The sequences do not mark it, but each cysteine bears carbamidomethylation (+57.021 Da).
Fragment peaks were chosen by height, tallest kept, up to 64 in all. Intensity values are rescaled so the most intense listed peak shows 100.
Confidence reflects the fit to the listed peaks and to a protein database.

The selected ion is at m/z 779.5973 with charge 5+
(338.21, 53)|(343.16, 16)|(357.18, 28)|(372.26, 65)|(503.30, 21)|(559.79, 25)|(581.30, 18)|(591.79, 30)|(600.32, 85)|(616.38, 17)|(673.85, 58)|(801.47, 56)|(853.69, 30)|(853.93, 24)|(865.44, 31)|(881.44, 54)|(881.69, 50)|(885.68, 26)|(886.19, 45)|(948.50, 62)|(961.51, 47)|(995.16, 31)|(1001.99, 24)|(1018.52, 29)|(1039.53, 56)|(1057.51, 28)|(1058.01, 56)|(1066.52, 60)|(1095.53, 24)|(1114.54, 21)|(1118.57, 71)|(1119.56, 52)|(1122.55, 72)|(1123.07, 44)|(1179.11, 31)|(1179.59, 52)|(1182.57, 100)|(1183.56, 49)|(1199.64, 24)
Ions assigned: 372.26: y3; 503.30: y4; 616.38: y5; 801.47: y7; 948.50: y8; 1095.53: y9; 1182.57: y10; 591.79: y10 2+; 1118.57: y10-CH4SO; 559.79: y10-CH4SO 2+; 338.21: b3-H2O; 581.30: b5-H2O; 865.44: b16-H2O 2+; 343.16: internal QDV; 357.18: internal IQD
Plausible peptides: {"EIIQDVTLHDLDVANARPQGGQDILSM[+15.9949]M[+15.9949]GQLMKPK": "60%", "something unlisted": "40%"}
Measured neutral mass: 3892.950 Da

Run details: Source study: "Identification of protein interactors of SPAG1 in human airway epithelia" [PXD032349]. Sample origin: Homo sapiens. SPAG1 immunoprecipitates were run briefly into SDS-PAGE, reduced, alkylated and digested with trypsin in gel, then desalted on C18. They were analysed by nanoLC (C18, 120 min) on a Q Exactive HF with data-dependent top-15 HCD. Digested with trypsin. Mass spectrometer Q Exactive HF, fragmentation HCD.